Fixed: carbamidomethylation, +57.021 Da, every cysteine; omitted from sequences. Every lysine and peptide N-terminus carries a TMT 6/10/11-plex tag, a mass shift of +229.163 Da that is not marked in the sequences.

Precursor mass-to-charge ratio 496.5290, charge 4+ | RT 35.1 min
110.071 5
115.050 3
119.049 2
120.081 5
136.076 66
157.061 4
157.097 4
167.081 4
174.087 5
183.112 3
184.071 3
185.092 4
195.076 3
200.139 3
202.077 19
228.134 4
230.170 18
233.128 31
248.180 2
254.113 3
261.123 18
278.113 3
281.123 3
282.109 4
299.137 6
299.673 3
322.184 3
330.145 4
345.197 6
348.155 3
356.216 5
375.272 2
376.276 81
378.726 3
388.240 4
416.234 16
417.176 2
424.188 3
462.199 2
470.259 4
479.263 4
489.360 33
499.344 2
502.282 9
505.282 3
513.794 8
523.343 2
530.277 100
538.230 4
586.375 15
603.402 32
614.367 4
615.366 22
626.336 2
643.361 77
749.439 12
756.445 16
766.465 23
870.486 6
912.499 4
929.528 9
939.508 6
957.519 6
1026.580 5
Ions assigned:
- y1 +K, 376.276
- y2 +L, 489.360
- y3 +N, 603.402
- y4 +Y, 766.465
- y5 +Y, 929.528
- y6 +P, 1026.580
- y6(2+), 513.794
- b1 +D, 345.197
- b2 +A, 416.234
- b3 +N, 530.277
- b4 +L, 643.361
- b5 +I, 756.445
- b6 +N, 870.486
- b7 +S, 957.519
- y3-NH3, 586.375
- y4-NH3, 749.439
- y5-NH3, 912.499
- y6-NH3(2+), 505.282
- b4-NH3, 626.336
- b7-H2O, 939.508
- a2, 388.240
- a3, 502.282
- a4, 615.366
- int(SP-CO), 157.097
- int(SP-H2O), 167.081
- int(SP), 185.092
- int(NL-CO), 200.139
- int(NL), 228.134
- int(PY-CO), 233.128
- int(PY), 261.123
- int(YN), 278.113
- int(NSP-H2O), 281.123
- int(NSP), 299.137
- int(SPY-H2O), 330.145
- int(SPY), 348.155
- int(PYY), 424.188
- int(NSPY), 462.199
- int(PYYN), 538.230
- imm(Y), 136.076
- tag ion, 230.170
Matches:
#1 DANLINSPYYNLK (prob. 99%)
Monoisotopic mass: 1982.0879 Da | Precursor error: -0.5 ppm | Matched intensity: 87% | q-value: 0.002 | Observed mass: 1982.087 Da | Order not fixed by the main ion series: none

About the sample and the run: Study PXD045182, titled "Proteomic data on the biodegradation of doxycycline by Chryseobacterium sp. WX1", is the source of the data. Material from Chryseobacterium sp. P567 was analysed. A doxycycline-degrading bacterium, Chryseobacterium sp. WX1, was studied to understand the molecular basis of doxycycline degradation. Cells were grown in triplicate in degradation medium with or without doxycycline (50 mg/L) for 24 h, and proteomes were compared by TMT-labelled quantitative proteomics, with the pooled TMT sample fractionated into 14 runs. Sample details: strain: WX1; material: cells; time: 24 h; medium: doxycycline degradation medium. Enzymatic digestion was performed using trypsin. Mass spectrometer Orbitrap Exploris 480, fragmentation HCD.